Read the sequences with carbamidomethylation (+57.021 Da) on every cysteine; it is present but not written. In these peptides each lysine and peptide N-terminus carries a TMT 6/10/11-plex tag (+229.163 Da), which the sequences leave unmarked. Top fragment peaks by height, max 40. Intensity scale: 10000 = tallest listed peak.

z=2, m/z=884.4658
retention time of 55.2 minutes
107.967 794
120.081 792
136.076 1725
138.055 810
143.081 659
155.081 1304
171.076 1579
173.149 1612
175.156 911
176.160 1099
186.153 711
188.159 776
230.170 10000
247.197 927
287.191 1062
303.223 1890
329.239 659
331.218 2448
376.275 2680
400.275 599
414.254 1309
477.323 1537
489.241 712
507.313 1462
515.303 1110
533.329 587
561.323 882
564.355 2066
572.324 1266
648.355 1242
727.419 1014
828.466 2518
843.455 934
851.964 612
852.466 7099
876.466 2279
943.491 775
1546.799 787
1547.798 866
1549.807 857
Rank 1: TM(ox)FSLDTYSTK
ID confidence: 0.99
Other candidates: none in contention
Mods: oxidation on M2
Share of listed intensity explained: 64%
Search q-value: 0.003
Protein match: Collagen alpha-3(VI) chain (COL6A3, P12111)
Protein positions: 292-302
Species: Homo sapiens
Measured neutral mass: 1766.917 Da
Stretches of unproven order: M2-L5
Annotated peaks:
120.08 Imm-F
136.08 Imm-Y
230.17 tag ion
303.22 a1
331.22 b1
376.28 y1
414.25 b2-CH4SO
477.32 y2
561.32 b3-CH4SO
564.36 y3
648.36 b4-CH4SO
727.42 y4
828.47 y5
852.47 parent-CH4SO^2+
876.47 b6-CH4SO
943.49 y6

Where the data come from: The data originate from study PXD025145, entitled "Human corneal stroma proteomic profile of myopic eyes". The sample is from Homo sapiens. Conditions of this sample: run type: fraction series; material: corneal stroma tissue (surgical lenticule); clinical group: myopia; tmt channels: low myopia (3 pools) and high myopia (3 pools); fraction: fraction 11. Digested with trypsin. Fragment spectra were generated by HCD and measured on Q Exactive.